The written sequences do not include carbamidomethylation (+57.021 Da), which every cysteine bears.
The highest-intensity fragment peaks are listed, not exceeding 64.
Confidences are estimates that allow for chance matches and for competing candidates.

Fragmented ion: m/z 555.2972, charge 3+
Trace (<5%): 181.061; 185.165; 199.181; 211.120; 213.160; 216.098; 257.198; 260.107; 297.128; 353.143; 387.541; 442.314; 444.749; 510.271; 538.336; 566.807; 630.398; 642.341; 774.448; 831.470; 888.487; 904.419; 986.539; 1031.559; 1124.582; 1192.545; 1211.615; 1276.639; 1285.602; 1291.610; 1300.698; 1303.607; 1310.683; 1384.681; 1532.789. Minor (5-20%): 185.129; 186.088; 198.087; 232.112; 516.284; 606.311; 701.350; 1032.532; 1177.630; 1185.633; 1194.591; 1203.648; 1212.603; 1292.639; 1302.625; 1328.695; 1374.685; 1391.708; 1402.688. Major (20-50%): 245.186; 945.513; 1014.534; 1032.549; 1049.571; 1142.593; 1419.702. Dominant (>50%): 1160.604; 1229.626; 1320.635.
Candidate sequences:
1) KKGKTSGSGGGSQCVLL, 99%
Modifications: only the fixed ones
Chemical formula: C68H122N22O24S
Theoretical neutral mass: 1662.8723 Da
Explained intensity: 60%
Cleavages seen: 12 of 16
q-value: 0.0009
Protein match: Small-subunit processome Utp12 domain-containing protein (CELE_T10B5.3, O76407)
Position in protein: 71-87
Species: Caenorhabditis elegans
Ions assigned: 1160.604 is b13+; 1320.635 is b14+; 1419.702 is b15+; 245.186 is y2+; 1032.549 is b12+; 1142.593 is b13-H2O+; 1014.534 is b12-H2O+; 945.513 is b11+; 1391.708 is a15+; 1402.688 is b15-NH3+; 1302.625 is b14-H2O+; 1292.639 is a14+; 198.087 is internal-SQ-H2O; 232.112 is internal-CV-CO; 701.350 is b15-H2O++; 442.314 is b4+; 1532.789 is b16+; 185.165 is internal-VL-CO; 444.749 is b10++; 260.107 is internal-CV; 213.160 is internal-VL; 257.198 is b2+; 216.098 is internal-SQ; 831.470 is b9+; 774.448 is b8+; 1303.607 is b14-NH3+; 630.398 is b6+; 888.487 is b10+

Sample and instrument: The biological source of the sample is Caenorhabditis elegans. Conditions of this sample: strain: syp-4::ha(ie29); gfp::cosa-1(meIs8); genotype: HA-tagged SYP-4, GFP-tagged COSA-1; material: meiotic nuclei from germline; time: young adult (48 hours after L1); medium: peptone-enriched nematode growth medium with E. coli OP50; treatment: bait: anti-HA antibody (SYP-4::HA); extract: anti-HA immunoprecipitation, in-gel digestion. The digest was prepared with chymotrypsin.